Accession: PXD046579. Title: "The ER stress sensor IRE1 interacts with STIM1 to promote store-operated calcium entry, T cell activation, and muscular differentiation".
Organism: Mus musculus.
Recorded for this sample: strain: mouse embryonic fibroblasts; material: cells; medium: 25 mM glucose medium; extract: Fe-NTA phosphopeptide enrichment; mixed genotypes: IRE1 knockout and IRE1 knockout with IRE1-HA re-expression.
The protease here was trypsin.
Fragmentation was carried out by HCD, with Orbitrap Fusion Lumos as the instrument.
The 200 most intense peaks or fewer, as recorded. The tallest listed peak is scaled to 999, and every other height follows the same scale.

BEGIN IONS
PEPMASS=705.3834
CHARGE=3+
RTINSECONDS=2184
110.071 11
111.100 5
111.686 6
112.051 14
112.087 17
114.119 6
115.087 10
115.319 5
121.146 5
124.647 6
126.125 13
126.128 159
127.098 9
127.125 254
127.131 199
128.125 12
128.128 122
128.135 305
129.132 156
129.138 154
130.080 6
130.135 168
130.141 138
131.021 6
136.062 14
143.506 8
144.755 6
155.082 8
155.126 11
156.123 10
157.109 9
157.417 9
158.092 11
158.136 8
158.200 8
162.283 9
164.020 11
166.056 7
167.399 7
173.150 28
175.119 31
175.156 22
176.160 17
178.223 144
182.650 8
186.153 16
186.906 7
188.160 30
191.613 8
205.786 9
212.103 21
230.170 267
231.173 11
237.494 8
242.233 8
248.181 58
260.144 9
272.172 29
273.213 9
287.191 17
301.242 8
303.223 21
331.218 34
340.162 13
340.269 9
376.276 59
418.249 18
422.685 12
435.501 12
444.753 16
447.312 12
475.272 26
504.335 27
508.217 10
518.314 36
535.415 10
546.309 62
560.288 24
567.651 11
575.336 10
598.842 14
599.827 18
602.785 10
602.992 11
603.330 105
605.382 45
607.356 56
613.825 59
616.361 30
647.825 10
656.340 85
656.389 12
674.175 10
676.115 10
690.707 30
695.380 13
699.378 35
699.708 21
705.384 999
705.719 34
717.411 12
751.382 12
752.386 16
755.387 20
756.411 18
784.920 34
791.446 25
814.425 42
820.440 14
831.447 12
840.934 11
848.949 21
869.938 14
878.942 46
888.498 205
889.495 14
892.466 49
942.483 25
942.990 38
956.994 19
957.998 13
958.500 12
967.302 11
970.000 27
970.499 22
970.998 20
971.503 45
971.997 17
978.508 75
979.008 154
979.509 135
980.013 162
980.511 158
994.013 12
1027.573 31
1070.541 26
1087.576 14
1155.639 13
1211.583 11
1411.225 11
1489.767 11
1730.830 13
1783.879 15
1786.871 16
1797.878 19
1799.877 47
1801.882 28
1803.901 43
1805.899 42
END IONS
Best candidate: (+229.16)-TSGAGPNQQRPGETQK(+229.16)
Conf.: confident
Chemical formula: C82[13C]8H150N26[15N]2O30; Precursor error: +0.1 ppm; Matched intensity: 63%; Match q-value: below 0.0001; Protein: E3 ubiquitin-protein ligase RNF25 (Rnf25, Q9QZR0); Precursor neutral mass: 2113.128 Da
Ion assignments: 376.276 y1, 504.335 y2, 605.382 y3, 791.446 y5, 888.498 y6, 444.753 y6++, 756.411 y11++, 784.920 y12++, 820.440 y13++, 848.949 y14++, 892.466 y15++, 331.218 b1, 418.249 b2, 475.272 b3, 546.309 b4, 603.330 b5, 814.425 b7, 942.483 b8, 1070.541 b9, 613.825 b10++, 755.387 b13++, 869.938 b15++, 1027.573 y7-NH3, 1155.639 y8-NH3, 303.223 a1, 518.314 a4, 575.336 a5, 699.378 p-H2O+++, 705.384 p+++, 340.162 internal PNQ, 112.087 immonium R-NH3, 230.170 whole tag, 126.125 tag reporter, 126.128 tag reporter, 127.125 tag reporter, 127.131 tag reporter, 128.125 tag reporter, 128.128 tag reporter, 128.135 tag reporter, 129.132 tag reporter, 129.138 tag reporter, 130.135 tag reporter, 130.141 tag reporter, 231.173 whole tag isotope, 699.708 p-H2O+++ isotope, 705.719 p+++ isotope, 889.495 y6 isotope